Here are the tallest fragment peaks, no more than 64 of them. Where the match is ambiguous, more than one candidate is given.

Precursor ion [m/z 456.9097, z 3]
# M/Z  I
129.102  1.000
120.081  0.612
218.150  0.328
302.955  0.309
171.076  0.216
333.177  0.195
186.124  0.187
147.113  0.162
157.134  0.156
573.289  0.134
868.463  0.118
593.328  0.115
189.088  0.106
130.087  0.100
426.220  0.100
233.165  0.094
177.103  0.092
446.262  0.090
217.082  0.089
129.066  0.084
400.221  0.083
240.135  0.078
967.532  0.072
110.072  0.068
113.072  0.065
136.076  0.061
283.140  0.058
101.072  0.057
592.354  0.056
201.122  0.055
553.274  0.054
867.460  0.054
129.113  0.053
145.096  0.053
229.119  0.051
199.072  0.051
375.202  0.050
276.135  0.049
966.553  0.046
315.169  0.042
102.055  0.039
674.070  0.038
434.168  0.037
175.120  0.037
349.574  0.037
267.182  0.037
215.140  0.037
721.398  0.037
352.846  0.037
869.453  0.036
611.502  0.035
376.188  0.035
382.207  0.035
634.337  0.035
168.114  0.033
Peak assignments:
y1 +K: 147.113
y2 +A: 218.150
y3 +N(+0.98): 333.177
y4 +L: 446.262
y5 +F: 593.328
y6 +Q: 721.398
y7 +F: 868.463
y8 +V: 967.532
y11^2 +DGK: 634.337
b2 +TD: 217.082
y1-H2O: 129.102
y1-NH3: 130.087
y2-NH3: 201.122
y3-H2O: 315.169
y7-NH3^2: 426.220
b2-H2O: 199.072
a2: 189.088
internal-VFQ: 375.202
internal-FLN(+0.98): 376.188
internal-DGKV: 400.221
immonium Q: 101.072
immonium F: 120.081
Match: TDGKVFQFLN(+0.98)AK
Probability: 99%
Other candidates: -
Formula: C63H97N15O19; Calculated mass: 1367.7085 Da; Precursor error: -0.9 ppm; Explained intensity: 59%; Bond coverage: 10 of 11; Residues whose order the peaks leave open: G3-K4

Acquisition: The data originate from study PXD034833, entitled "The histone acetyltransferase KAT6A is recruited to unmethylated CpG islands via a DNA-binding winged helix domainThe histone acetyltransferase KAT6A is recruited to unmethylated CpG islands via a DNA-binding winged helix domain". Taxon: Homo sapiens. Recorded for this sample: strain: HEK293; material: cells; extract: FLAG immunoprecipitation. Protein digestion was performed with trypsin. The spectra come from Q Exactive HF, and fragmentation was by HCD.